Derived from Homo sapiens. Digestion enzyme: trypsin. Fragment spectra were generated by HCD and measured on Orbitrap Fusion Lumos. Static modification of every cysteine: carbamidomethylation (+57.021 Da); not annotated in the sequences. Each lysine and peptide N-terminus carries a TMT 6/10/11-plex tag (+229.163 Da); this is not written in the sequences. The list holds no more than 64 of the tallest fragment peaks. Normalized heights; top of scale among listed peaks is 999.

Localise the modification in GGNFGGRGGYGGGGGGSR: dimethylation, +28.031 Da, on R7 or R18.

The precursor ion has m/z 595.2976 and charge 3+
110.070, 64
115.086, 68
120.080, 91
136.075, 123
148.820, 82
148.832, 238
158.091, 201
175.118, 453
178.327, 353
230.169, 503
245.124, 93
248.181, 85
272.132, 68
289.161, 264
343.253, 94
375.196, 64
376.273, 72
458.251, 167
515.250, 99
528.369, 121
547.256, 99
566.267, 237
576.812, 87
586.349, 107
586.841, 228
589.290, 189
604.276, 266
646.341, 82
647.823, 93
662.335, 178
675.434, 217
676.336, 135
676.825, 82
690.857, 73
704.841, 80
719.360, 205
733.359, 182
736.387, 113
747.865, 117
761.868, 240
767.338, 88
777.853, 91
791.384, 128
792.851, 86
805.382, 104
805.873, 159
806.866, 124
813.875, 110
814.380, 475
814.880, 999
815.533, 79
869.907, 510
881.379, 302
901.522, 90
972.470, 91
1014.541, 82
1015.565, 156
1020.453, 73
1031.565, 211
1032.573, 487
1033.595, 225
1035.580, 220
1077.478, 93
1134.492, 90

It is R7, and not R18, that fits y1 at 175.118, y8 at 604.276 and y11 at 881.379. It is on R7, making the peptide GGNFGGR(me2)GGYGGGGGGSR.

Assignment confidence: 85%
Ions assigned:
120.080	F immonium
136.075	Y immonium
158.091	y1-NH3
175.118	y1
230.169	intact tag
245.124	y2-NH3
458.251	b3
547.256	y7
589.290	precursor-H2O³⁺
604.276	y8
647.823	b12²⁺
662.335	b5
676.336	b13²⁺
704.841	b14²⁺
719.360	b6
733.359	b15²⁺
761.868	b16²⁺
767.338	y9
805.382	b17²⁺
881.379	y11